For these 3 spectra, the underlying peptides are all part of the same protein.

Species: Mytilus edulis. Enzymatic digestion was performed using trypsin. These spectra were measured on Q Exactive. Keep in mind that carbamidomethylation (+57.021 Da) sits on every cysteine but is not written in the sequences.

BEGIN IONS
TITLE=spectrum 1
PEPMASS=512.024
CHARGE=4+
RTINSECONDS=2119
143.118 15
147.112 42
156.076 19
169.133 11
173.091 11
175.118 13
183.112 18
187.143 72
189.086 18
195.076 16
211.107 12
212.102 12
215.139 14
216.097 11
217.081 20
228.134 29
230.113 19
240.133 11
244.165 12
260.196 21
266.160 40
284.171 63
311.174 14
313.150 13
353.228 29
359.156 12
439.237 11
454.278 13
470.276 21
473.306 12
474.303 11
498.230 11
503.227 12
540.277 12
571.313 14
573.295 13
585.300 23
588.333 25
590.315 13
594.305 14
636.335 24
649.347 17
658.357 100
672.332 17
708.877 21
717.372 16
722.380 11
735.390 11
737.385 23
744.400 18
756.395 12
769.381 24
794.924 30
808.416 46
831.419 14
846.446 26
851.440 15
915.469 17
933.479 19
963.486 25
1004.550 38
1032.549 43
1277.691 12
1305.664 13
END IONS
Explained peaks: 147.11: y1; 284.17: y2; 470.28: y4; 585.30: y5; 672.33: y6; 769.38: y7; 963.49: y9; 658.36: y12^2; 439.24: y12^3; 708.88: y13^2; 744.40: y14^2; 794.92: y15^2; 228.13: b2; 266.16: y2-H2O; 649.35: y12-H2O^2; 735.39: y14-H2O^2; 211.11: b2-NH3; 311.17: b3-H2O; 540.28: b5-H2O; 722.38: b14-NH3^2; 353.23: internal PVR; 454.28: internal TPVR
Top candidate: INTQTATPVRPPPSDSVHK [99%]

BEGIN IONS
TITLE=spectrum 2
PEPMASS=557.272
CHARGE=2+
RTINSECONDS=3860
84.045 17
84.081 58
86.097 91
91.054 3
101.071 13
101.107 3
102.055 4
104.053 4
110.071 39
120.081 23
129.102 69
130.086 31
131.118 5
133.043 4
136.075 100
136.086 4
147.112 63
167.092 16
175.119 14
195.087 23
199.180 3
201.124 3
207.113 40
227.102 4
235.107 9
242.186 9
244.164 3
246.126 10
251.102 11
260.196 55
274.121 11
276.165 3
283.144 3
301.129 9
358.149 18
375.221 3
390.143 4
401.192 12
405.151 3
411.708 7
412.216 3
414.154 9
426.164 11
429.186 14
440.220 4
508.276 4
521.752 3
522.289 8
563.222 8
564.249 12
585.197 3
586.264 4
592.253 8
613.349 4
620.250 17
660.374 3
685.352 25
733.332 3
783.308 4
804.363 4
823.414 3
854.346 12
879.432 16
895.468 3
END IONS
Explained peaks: 147.11: y1; 260.20: y2; 375.22: y3; 522.29: y4; 685.35: y5; 411.71: y6^2; 879.43: y7; 440.22: y7^2; 521.75: y8^2; 235.11: b2; 429.19: b4; 592.25: b5; 854.35: b7; 129.10: y1-H2O; 130.09: y1-NH3; 242.19: y2-H2O; 274.12: b3-H2O; 207.11: a2; 401.19: a4; 167.09: internal GH-CO; 195.09: internal GH; 301.13: internal HY; 358.15: internal YGH; 426.16: internal YFD; 563.22: internal HYFD; 84.08: immonium K-NH3; 86.10: immonium L/I; 101.11: immonium K; 110.07: immonium H; 120.08: immonium F; 136.08: immonium Y
Top candidate: AYGHYFDLK [99%]

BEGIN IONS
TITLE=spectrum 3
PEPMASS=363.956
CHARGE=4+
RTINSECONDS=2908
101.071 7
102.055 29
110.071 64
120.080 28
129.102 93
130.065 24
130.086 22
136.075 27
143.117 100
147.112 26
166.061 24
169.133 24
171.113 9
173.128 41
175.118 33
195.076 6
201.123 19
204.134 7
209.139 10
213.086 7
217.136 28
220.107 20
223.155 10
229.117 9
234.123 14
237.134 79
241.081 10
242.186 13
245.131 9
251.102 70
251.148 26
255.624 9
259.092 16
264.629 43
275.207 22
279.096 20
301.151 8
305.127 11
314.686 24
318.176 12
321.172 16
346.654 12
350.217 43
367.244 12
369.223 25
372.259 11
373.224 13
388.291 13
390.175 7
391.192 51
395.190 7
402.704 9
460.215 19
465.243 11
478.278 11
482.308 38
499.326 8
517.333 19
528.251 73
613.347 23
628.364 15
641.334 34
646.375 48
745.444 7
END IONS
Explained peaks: 147.11: y1; 275.21: y2; 388.29: y3; 517.33: y4; 646.38: y5; 745.44: y6; 373.22: y6^2; 237.13: b2; 350.22: b3; 478.28: b4; 129.10: y1-H2O; 130.09: y1-NH3; 499.33: y4-H2O; 628.36: y5-H2O; 314.69: y5-H2O^2; 209.14: a2; 101.07: immonium Q; 102.06: immonium E; 110.07: immonium H
Top candidate: VHLQETVEELKK [99%]

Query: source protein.
CASK (MEDL_45082, A0A8S3TFD3).

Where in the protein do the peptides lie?
VHLQETVEELKK (351-362), INTQTATPVRPPPSDSVHK (446-464), AYGHYFDLK (865-873).

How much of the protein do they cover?
Covered residues: 40/906 (4%).